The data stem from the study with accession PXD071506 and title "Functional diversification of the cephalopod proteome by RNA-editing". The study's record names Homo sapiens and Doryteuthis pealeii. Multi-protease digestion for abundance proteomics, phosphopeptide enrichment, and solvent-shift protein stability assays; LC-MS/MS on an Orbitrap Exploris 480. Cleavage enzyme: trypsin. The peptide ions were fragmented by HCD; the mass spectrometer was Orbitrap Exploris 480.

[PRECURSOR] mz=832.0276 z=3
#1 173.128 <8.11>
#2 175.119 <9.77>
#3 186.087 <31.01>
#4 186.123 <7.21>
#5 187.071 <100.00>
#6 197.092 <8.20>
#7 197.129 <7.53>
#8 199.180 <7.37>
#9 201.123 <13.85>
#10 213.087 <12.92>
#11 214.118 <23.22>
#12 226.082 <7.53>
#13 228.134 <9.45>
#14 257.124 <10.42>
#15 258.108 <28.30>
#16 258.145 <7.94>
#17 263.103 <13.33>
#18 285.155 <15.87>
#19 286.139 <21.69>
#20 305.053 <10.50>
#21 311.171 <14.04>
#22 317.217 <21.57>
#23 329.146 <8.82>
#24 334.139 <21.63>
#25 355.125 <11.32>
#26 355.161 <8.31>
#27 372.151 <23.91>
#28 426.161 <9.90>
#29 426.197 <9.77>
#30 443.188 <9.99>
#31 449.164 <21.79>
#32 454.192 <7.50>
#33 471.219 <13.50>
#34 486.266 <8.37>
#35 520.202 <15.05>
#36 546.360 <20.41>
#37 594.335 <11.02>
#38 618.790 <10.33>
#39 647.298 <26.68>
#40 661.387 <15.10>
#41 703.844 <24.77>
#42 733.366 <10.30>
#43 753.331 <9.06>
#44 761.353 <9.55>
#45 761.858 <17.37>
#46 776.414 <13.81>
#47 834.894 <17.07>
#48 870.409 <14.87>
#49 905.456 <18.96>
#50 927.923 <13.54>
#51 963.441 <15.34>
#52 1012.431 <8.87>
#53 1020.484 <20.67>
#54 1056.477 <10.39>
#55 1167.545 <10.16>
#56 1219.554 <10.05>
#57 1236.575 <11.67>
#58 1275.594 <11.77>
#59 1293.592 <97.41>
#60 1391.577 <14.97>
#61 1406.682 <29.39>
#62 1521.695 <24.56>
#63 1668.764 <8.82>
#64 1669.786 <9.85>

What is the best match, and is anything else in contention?
GEVNAADAFDIGS(ph)FDEDDTKGIK
Confidence: 99%

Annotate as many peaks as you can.
internal NA 186.087 | internal KG 186.123 | b2 187.071 | internal VN 214.118 | internal NAA 257.124 | internal AAD 258.108 | a3 258.145 | internal FD 263.103 | internal VNA 285.155 | b3 286.139 | y3 317.217 | internal AADA 329.146 | internal DAF 334.139 | internal NAAD 372.151 | internal DAFD 449.164 | b5-NH3 454.192 | b5 471.219 | y5 546.360 | y11-H3PO4 2+ 618.790 | y12-H3PO4 2+ 647.298 | y6 661.387 | y13-H3PO4 2+ 703.844 | y14-H3PO4 2+ 761.353 | y14-H3PO4 2+ isotope 761.858 | y7 776.414 | y15-H3PO4 2+ 834.894 | y16-H3PO4 2+ 870.409 | y8 905.456 | y17-H3PO4 2+ 927.923 | y18-H3PO4 2+ 963.441 | y18 2+ 1012.431 | y9 1020.484 | y10 1167.545 | y11-H3PO4 1236.575 | y12-H3PO4 1293.592 | y12 1391.577 | y13-H3PO4 1406.682 | y14-H3PO4 1521.695 | y15-H3PO4 1668.764

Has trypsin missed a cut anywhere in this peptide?
Uncut after K20; total 1.

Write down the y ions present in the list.
y3, y5, y6, y7, y8, y9, y10, y12 and y18.